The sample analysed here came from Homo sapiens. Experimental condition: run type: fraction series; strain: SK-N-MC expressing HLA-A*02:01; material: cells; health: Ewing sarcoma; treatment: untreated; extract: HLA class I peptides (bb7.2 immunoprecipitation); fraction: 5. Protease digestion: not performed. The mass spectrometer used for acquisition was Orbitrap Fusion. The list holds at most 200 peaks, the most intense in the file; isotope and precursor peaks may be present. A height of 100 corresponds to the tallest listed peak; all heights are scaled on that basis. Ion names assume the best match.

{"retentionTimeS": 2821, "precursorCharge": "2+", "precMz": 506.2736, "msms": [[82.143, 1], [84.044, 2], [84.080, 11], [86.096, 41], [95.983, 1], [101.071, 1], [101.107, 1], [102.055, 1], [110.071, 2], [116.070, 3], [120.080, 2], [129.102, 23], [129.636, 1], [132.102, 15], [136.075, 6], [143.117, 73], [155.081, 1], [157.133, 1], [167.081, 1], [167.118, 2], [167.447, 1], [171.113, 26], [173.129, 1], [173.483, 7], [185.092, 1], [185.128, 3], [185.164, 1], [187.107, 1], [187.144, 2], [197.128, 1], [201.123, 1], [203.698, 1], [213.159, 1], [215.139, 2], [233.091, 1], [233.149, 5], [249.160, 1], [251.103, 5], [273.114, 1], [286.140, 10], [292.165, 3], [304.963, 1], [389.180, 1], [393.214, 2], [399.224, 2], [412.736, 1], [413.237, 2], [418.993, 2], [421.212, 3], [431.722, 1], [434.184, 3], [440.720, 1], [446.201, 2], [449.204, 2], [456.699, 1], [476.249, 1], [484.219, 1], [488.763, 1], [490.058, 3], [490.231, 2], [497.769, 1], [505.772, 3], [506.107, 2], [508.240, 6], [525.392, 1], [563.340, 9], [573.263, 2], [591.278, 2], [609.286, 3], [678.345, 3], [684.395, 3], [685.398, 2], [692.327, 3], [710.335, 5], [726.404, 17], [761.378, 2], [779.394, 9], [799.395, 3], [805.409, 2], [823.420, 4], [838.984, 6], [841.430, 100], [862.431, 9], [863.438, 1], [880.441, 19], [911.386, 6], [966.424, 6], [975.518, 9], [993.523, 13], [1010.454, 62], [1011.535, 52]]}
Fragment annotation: 132.102 y1 +I | 233.149 y2 +T | 563.340 y5 +KTT | 726.404 y6 +Y | 841.430 y7 +D | 171.113 b2 +GI | 286.140 b3 +D | 449.204 b4 +Y | 678.345 b6 +KT | 779.394 b7 +T | 880.441 b8 +T | 440.720 b8(2+) | 215.139 y2-H2O | 823.420 y7-H2O | 761.378 b7-H2O | 862.431 b8-H2O | 431.722 b8-H2O(2+) | 143.117 a2 | 1011.535 precursor | 292.165 YK internal | 393.214 YKT internal | 508.240 DYKT internal | 84.080 Imm-K-NH3 | 86.096 Imm-L/I | 101.107 Imm-K | 136.075 Imm-Y | 863.438 b8-H2O+i
Best hit: GIDYKTTTI
Estimated confidence: 99%
Modifications: none; Molecular formula: C45H74N10O16; Matched intensity: 65%; Cleavages seen: 6 of 8; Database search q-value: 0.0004